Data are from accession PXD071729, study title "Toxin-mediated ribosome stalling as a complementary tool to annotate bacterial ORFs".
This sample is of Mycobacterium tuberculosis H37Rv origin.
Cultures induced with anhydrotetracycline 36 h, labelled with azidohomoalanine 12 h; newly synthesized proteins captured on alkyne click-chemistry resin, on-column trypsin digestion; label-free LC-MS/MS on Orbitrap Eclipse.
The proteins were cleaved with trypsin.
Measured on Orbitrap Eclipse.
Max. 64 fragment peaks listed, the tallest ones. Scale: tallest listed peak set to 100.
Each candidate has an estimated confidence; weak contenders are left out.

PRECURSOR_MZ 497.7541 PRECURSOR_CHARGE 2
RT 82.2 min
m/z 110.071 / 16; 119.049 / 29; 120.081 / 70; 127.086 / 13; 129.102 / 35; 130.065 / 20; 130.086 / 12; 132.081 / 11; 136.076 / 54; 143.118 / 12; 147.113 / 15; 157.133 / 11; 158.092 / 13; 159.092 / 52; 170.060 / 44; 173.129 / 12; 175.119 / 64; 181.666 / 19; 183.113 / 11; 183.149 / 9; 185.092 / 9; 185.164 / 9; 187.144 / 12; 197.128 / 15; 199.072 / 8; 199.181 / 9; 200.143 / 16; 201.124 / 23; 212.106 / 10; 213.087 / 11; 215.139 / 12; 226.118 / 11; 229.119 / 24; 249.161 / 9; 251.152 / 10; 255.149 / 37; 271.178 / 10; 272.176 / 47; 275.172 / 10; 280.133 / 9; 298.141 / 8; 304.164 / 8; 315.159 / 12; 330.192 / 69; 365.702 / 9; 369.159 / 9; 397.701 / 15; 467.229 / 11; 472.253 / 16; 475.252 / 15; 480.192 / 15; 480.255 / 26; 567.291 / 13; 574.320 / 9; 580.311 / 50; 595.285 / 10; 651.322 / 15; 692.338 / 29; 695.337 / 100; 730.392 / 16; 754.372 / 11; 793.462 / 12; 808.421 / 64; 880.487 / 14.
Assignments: 136.08 = immonium Y; 158.09 = y1-NH3; 159.09 = immonium W; 175.12 = y1; 272.18 = a2; 304.16 = y2; 467.23 = y3; 580.31 = y4; 695.34 = y5; 808.42 = y6
Top candidate: WLDLYER
Estimated confidence: 0.99
Modifications: none
Elemental formula: C47H67N11O13
Calculated mass: 993.4920 Da
Precursor mass error: +1.7 ppm
Cleavages seen: 6 of 6
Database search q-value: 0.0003
Organism: Mycobacterium tuberculosis
Neutral mass: 993.494 Da
Order taken from the database: none